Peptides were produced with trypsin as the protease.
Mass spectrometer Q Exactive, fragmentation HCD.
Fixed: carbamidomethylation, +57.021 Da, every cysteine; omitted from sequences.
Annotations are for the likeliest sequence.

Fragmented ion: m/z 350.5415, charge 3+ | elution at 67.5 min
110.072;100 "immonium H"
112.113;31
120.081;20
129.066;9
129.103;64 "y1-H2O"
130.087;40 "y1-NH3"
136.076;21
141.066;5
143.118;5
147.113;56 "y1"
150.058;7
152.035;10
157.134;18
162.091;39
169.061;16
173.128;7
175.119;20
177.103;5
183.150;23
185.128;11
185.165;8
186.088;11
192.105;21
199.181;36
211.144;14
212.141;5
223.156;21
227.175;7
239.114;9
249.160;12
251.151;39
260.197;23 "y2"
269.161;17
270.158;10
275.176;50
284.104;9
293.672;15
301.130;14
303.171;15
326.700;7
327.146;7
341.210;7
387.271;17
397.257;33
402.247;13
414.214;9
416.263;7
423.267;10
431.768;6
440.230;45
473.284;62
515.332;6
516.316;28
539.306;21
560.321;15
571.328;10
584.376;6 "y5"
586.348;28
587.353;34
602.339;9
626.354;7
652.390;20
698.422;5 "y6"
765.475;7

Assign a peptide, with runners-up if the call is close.
1. LTHNPLNLK (0.95)
Another precursor seems to contribute: GQPLLHINR (3+, m/z 349.87): 175.12 = y1; 186.09 = b2; 402.25 = y3; 539.31 = y4; 652.39 = y5; 765.48 = y6